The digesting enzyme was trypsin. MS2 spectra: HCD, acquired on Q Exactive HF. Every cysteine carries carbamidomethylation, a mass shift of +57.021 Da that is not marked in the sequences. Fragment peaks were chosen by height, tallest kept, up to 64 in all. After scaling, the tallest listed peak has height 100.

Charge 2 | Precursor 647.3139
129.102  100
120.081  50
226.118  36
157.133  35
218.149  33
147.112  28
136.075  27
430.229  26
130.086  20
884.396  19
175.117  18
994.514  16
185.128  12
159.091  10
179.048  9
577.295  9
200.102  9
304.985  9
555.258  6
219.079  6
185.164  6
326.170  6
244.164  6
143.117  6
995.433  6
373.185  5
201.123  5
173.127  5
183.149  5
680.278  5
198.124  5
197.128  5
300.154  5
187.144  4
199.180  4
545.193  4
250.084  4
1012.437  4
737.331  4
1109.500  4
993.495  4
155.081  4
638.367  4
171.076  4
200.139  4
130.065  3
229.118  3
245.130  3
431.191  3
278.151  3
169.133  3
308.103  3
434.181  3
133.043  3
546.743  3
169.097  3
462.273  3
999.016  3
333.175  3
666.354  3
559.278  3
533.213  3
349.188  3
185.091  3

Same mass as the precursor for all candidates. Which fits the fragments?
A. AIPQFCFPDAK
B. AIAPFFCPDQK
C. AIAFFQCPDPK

Candidate A. The number of matched b and y ions is 11 for A, 4 for B and 5 for C.

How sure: 0.99
Ions assigned: 147.112 y1 +K, 218.149 y2 +A, 333.175 y3 +D, 430.229 y4 +P, 577.295 y5 +F, 737.331 y6 +C, 884.396 y7 +F, 1012.437 y8 +Q, 1109.500 y9 +P, 555.258 y9++, 185.128 b2 +AI, 129.102 y1-H2O, 130.086 y1-NH3, 200.139 y2-H2O, 201.123 y2-NH3, 559.278 y5-H2O, 434.181 y7-NH3++, 995.433 y8-NH3, 546.743 y9-NH3++, 157.133 a2, 198.124 int. PQ-CO, 226.118 int. PQ, 245.130 int. FP, 308.103 int. FC, 373.185 int. PQF, 431.191 int. FPDA, 533.213 int. PQFC, 120.081 F immonium, 133.043 C(cam) immonium